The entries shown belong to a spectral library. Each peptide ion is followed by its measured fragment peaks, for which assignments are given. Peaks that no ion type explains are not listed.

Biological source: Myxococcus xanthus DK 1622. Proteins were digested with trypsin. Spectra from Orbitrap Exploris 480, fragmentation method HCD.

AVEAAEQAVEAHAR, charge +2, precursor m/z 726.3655
272.124, Intensität 16 int(EAA)
300.155, Intensität 54 b3
343.199, Intensität 24 a4
353.182, Intensität 34 b4-H2O
371.193, Intensität 81 b4
383.218, Intensität 27 y3
414.235, Intensität 80 a5
442.229, Intensität 30 b5
454.252, Intensität 39 y4
571.278, Intensität 23 b6
576.789, Intensität 31 y11 2+
583.294, Intensität 52 y5
641.314, Intensität 47 y12 2+
682.363, Intensität 95 y6
699.338, Intensität 20 b7
753.400, Intensität 96 y7
770.372, Intensität 18 b8
881.458, Intensität 91 y8
1010.504, Intensität 100 y9
1081.544, Intensität 88 y10
1152.577, Intensität 54 y11
1281.620, Intensität 32 y12
Estimated probability: 0.99

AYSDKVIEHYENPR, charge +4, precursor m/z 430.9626
272.173, Intensität 11 y2
380.193, Intensität 4 int(IEH)
386.215, Intensität 14 y3
408.194, Intensität 32 y6 2+
428.892, Intensität 15 y10 3+
463.708, Intensität 12 y7-H2O 2+
467.238, Intensität 8 y11 3+
472.718, Intensität 10 y7 2+
496.247, Intensität 100 y12 3+
515.257, Intensität 30 y4
529.256, Intensität 30 y8 2+
550.601, Intensität 50 y13 3+
578.791, Intensität 33 y9 2+
642.839, Intensität 19 y10 2+
678.321, Intensität 45 y5
743.867, Intensität 20 y12 2+
815.383, Intensität 15 y6
944.422, Intensität 13 y7
1057.496, Intensität 5 y8
Estimated probability: 0.99

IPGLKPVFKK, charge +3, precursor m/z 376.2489
268.166, Intensität 18 b3
275.208, Intensität 7 y2
309.702, Intensität 10 y5 2+
338.555, Intensität 87 y9 3+
344.197, Intensität 5 int(PVF)
373.750, Intensität 4 y6 2+
396.261, Intensität 15 int(PGLK)
422.280, Intensität 13 y3
458.803, Intensität 33 y8 2+
472.294, Intensität 9 int(KPVF)
507.330, Intensität 100 y9 2+
592.386, Intensität 5 int(PGLKPV)
618.397, Intensität 40 y5
746.500, Intensität 6 y6
859.576, Intensität 4 y7
916.607, Intensität 9 y8
Estimated probability: 0.99

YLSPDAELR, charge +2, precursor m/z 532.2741
277.155, Intensität 34 b2
288.203, Intensität 12 y2
350.685, Intensität 31 y6 2+
364.186, Intensität 7 b3
385.195, Intensität 12 y7-H2O 2+
394.201, Intensität 15 y7 2+
400.220, Intensität 7 y3-NH3
417.248, Intensität 4 y3
488.283, Intensität 18 y4
603.311, Intensität 18 y5
700.363, Intensität 54 y6
787.394, Intensität 100 y7
900.482, Intensität 10 y8
Estimated probability: 0.99